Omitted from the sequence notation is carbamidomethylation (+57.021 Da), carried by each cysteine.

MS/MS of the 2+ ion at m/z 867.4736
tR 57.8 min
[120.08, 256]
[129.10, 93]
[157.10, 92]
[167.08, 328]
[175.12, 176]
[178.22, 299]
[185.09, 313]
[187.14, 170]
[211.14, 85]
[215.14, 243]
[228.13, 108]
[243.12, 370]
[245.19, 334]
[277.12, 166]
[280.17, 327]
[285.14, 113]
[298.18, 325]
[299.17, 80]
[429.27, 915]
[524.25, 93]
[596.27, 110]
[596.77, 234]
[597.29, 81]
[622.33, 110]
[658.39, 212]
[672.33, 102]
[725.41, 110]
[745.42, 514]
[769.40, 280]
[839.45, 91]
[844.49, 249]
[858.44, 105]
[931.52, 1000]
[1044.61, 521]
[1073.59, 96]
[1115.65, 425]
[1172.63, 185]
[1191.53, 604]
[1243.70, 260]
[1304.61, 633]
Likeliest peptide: TLFEQALSVSGALLER
Match probability: 0.99
Modified residues: none | Calculated mass: 1732.9359 Da | Precursor error: -1.9 ppm | Bond coverage: 9 of 15 | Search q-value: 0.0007 | Precursor neutral mass: 1732.933 Da | Order not fixed by the main ion series: T1-L2, F3-E4, G11-E15
Peak labels: 931.52 = y9, 1044.61 = y10, 745.42 = y7, 1115.65 = y11, 1243.70 = y12, 120.08 = imm(F), 844.49 = y8, 215.14 = b2, 658.39 = y6, 175.12 = y1, 187.14 = a2, 672.33 = b6-18

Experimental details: MS/MS on Orbitrap Fusion ETD, fragmentation by HCD. Material: synthetic peptides.